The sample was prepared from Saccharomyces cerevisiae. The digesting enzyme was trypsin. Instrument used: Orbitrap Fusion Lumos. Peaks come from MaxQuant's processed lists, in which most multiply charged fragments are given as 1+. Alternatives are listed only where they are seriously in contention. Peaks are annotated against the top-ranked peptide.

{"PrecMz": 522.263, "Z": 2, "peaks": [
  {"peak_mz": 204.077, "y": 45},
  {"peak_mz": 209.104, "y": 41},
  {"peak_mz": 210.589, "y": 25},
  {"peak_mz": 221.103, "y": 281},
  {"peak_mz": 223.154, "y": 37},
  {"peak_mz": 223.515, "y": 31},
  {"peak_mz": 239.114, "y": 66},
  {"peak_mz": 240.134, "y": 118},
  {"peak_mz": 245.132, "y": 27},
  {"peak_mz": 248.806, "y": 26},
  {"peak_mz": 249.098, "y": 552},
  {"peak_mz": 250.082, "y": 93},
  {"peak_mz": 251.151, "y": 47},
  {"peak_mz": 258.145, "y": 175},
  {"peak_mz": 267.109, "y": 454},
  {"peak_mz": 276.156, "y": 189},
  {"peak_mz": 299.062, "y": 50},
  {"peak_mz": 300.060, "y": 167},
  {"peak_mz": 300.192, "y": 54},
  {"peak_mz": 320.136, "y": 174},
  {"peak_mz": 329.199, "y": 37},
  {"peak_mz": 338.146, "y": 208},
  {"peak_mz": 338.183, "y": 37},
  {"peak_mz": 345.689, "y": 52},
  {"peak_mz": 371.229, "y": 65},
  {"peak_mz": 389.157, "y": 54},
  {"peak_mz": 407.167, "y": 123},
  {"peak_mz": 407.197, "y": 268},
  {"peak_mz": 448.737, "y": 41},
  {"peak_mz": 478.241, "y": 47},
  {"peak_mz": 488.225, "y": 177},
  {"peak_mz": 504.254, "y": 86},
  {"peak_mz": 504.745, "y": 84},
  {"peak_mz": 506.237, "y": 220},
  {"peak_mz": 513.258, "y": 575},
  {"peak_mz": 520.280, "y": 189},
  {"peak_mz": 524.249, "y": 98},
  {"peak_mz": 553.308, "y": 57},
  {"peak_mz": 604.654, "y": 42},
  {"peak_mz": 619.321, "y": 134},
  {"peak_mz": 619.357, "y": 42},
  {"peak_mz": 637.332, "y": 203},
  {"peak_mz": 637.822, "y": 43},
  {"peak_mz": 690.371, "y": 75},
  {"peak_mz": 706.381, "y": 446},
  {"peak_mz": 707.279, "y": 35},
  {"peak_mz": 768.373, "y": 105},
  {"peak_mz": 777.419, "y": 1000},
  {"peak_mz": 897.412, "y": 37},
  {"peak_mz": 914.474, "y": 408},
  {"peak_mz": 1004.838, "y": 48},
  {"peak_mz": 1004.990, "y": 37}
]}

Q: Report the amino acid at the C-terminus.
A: K (lysine).

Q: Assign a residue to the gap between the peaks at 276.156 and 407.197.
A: Gap 131.041: methionine (M), residue mass 131.040.

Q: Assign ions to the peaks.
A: y2 (276.156); y3 (407.197); y4 (520.280); y6 (706.381); y7 (777.419); y8 (914.474); b2 (267.109); b3 (338.146); b5 (524.249); b6 (637.332); b7 (768.373); b8 (897.412); y2-H2O (258.145); y8-H2O++ (448.737); b2-H2O (249.098); b3-H2O (320.136); b4-H2O (407.167); b5-H2O (506.237); b6-H2O (619.321); a2 (239.114); p-H2O++ (513.258); internal-HA (209.104); internal-IM (245.132); internal-SVI (300.192); internal-ASVI (371.229)

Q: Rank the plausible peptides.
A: EHASVIMEK - 0.99